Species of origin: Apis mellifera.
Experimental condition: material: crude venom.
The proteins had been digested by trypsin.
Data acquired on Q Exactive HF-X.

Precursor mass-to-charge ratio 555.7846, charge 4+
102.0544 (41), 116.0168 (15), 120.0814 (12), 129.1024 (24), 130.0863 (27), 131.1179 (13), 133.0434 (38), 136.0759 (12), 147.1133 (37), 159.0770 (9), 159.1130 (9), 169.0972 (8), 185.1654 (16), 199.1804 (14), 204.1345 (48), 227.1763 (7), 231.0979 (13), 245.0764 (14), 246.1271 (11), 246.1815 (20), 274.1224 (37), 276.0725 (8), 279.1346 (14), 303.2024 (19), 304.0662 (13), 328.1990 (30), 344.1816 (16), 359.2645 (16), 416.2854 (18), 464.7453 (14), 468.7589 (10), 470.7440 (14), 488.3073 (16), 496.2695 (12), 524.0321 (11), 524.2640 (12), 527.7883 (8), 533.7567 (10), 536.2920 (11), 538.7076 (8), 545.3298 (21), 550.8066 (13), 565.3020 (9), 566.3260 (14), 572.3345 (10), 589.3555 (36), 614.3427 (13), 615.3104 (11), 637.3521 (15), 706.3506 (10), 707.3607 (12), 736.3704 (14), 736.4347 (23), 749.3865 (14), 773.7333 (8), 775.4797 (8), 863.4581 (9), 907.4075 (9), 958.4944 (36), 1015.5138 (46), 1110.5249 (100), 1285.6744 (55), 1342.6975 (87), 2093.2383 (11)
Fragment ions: 1342.70 [b11], 1015.51 [b8], 102.05 [Imm-E], 133.04 [Imm-C(cam)], 147.11 [y1], 274.12 [b2], 589.36 [y5], 130.09 [y1-NH3], 129.10 [y1-H2O], 246.18 [y2], 359.26 [y3], 488.31 [y4], 344.18 [int. TEL], 637.35 [b5], 464.75 [b7 2+], 736.37 [b12 2+], 749.39 [y6], 614.34 [b10 2+], 496.27 [a4], 524.26 [b4], 246.13 [a2], 706.35 [int. PH(cam)SLVD], 572.33 [y5-NH3]
Peptide: LC(cam)IHLPH(cam)SLVDEC(cam)TELVK - low, 50% / LC(cam)IHLPHSLVDE(cam)C(cam)TELVK - very low, 15% / LC(cam)IHLPHSLVD(cam)EC(cam)TELVK - very low, 5%
Localization is not certain.